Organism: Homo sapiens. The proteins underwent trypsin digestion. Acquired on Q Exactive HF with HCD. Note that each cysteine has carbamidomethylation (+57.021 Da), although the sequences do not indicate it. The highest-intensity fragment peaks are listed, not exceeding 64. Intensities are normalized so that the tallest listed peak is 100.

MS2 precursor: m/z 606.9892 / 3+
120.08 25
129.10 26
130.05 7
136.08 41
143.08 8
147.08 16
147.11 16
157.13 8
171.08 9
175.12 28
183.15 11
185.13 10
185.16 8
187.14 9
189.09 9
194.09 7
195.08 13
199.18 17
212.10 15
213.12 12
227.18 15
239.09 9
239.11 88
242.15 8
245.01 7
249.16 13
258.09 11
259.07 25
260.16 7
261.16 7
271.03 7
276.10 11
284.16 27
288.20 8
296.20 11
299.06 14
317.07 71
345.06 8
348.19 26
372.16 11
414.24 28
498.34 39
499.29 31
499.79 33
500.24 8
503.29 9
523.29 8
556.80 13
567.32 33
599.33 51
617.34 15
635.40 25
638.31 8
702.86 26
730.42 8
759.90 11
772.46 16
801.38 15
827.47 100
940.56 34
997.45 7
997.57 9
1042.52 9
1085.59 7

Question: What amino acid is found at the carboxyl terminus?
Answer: Arginine (R)

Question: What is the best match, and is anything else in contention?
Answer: STIIYEDPQHHPLLR (prob. 99%)

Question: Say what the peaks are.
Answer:
- 136.08: Imm-Y
- 171.08: b2-H2O
- 175.12: y1
- 189.09: b2
- 284.16: b3-H2O
- 288.20: y2
- 498.34: y4
- 499.29: y8++
- 499.79: y8++ iso1
- 500.24: internal-PQHH
- 556.80: y9++
- 635.40: y5
- 702.86: y11++
- 772.46: y6
- 997.57: y8

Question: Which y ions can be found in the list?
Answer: y1, y2, y4, y5, y6, y8, y9 and y11.